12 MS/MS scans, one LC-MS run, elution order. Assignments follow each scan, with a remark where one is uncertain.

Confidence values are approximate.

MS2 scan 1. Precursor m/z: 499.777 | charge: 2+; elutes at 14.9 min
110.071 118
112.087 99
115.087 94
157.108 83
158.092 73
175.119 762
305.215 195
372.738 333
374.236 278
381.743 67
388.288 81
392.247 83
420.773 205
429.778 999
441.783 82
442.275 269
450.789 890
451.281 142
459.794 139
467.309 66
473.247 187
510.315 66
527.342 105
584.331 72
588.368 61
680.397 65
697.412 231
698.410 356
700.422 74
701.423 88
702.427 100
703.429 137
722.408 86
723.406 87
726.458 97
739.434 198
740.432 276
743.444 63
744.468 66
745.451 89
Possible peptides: not identified

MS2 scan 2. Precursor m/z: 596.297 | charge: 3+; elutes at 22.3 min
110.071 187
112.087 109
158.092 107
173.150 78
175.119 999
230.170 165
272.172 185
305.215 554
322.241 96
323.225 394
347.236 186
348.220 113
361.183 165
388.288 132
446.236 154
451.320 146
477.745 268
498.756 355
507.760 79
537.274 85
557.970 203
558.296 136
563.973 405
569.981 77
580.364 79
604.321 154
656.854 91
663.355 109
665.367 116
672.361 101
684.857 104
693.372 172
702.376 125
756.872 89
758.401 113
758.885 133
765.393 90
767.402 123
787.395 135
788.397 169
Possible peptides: unidentified

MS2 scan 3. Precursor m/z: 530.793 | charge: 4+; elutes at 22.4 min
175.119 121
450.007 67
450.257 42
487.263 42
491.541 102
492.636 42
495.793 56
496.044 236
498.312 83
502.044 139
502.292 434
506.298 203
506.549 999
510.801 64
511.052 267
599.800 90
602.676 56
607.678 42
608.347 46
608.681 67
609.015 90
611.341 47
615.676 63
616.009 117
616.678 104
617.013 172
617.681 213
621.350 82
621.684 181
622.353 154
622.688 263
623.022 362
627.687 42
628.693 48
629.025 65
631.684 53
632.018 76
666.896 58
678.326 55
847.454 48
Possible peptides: not identified

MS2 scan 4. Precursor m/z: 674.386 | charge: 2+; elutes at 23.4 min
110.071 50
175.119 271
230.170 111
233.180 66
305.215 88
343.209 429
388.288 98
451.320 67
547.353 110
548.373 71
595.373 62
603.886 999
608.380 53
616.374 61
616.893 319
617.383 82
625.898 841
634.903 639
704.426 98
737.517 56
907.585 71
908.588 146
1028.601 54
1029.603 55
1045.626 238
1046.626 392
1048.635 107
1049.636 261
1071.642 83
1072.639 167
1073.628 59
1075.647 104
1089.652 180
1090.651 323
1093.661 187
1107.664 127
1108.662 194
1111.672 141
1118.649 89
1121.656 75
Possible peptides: unidentified

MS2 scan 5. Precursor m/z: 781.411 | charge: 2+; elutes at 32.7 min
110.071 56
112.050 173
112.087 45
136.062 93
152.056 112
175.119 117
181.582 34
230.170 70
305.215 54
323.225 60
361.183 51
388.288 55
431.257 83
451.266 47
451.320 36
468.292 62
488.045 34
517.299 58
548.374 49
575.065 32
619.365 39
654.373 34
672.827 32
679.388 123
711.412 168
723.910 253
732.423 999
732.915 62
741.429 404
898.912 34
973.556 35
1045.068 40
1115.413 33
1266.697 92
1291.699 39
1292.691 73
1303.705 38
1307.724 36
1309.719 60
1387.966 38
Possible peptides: not identified

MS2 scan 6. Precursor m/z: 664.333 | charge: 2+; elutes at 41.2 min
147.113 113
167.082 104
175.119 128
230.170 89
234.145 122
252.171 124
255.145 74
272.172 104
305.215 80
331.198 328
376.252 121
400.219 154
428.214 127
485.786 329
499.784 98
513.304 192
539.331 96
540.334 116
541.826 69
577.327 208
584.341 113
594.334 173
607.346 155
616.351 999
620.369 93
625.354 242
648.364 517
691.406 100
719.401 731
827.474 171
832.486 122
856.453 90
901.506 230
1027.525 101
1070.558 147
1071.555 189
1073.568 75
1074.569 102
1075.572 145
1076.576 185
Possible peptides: unidentified

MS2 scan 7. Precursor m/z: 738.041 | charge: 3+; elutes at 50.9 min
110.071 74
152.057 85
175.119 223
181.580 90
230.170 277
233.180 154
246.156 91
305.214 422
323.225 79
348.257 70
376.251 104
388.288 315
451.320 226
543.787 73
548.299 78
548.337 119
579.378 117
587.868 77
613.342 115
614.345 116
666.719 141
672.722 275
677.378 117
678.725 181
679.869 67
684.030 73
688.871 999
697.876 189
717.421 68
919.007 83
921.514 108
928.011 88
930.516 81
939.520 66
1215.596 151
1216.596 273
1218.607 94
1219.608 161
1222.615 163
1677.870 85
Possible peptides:
1. (+304.21)-AGDRLS(+79.97)GAAARGDVQEVR: possible, 50%
What each peak is: 305.214 cleaved tag, 175.119 y(1), 613.342 y(5)-NH3, 376.251 b(1), 548.299 b(3), 348.257 a(1)

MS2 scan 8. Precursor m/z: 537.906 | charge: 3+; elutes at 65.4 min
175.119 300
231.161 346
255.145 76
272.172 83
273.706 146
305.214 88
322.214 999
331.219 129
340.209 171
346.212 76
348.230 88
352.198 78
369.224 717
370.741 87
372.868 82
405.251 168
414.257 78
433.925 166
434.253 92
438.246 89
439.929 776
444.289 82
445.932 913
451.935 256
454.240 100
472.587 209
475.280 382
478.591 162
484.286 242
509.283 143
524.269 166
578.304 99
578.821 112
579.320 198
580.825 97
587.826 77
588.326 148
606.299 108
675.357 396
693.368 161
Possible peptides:
1. (+42.01)-S(+79.97)FLS(+79.97)RQQPPPPR: possible, 40%
What each peak is: 369.224 y(3), 175.119 y(1), 579.320 y(10)-H3PO4++, 272.172 y(2), 352.198 y(3)-NH3, 255.145 y(2)-NH3

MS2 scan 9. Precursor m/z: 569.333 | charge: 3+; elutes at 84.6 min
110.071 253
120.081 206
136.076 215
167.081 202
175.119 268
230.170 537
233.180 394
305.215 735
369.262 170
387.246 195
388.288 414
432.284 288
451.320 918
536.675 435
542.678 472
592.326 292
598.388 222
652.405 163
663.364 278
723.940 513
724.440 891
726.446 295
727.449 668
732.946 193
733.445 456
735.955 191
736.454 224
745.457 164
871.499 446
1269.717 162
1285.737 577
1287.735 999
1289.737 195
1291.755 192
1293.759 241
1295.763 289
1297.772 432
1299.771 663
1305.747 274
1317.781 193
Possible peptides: unknown

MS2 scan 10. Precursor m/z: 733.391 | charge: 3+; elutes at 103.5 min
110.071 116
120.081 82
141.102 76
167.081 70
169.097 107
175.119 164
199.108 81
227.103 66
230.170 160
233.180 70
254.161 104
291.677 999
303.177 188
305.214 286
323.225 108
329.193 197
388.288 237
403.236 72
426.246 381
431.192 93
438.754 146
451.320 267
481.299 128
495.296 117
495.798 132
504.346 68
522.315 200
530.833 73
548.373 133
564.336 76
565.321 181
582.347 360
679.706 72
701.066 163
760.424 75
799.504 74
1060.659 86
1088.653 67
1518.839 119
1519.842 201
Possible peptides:
1. (+304.21)-LGSQVSLVSGSSSSS(+79.97)K(+304.21): unlikely, 15%
2. (+304.21)-LGSQVSLVSGSSS(+79.97)SSK(+304.21): unlikely, 10%
3. (+304.21)-LGSQVSLVSGSS(+79.97)SSSK(+304.21): unlikely, 10%
4. (+304.21)-LGSQVSLVSGSSSS(+79.97)SK(+304.21): unlikely, 5%
Localization is not certain.
What each peak is (top candidate): 305.214 cleaved tag, 451.320 y(1), 1088.653 b(8)

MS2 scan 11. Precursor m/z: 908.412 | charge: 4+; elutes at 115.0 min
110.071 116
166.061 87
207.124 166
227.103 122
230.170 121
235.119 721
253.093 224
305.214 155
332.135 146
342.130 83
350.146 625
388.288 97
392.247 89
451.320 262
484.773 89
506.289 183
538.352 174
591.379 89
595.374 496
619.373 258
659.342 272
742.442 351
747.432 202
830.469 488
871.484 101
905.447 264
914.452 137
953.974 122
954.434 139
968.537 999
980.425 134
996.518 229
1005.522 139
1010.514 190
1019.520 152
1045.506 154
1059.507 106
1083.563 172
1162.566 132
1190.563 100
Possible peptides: unidentified

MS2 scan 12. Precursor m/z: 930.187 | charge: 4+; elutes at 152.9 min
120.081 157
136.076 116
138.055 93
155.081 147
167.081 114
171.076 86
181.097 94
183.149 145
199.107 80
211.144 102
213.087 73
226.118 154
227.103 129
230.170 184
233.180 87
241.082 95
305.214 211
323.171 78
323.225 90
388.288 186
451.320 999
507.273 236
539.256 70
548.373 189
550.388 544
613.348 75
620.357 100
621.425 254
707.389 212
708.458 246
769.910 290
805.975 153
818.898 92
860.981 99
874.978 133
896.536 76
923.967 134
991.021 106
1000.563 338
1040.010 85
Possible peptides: none found

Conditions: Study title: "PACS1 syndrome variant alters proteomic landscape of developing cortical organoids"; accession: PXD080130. Sample species: Homo sapiens. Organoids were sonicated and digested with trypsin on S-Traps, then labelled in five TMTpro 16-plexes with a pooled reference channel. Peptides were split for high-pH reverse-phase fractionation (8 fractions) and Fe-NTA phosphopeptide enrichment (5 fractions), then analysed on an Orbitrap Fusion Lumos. Recorded for this sample: material: cortical organoids. The sample was digested using trypsin. MS2 spectra: HCD, acquired on Orbitrap Fusion Lumos.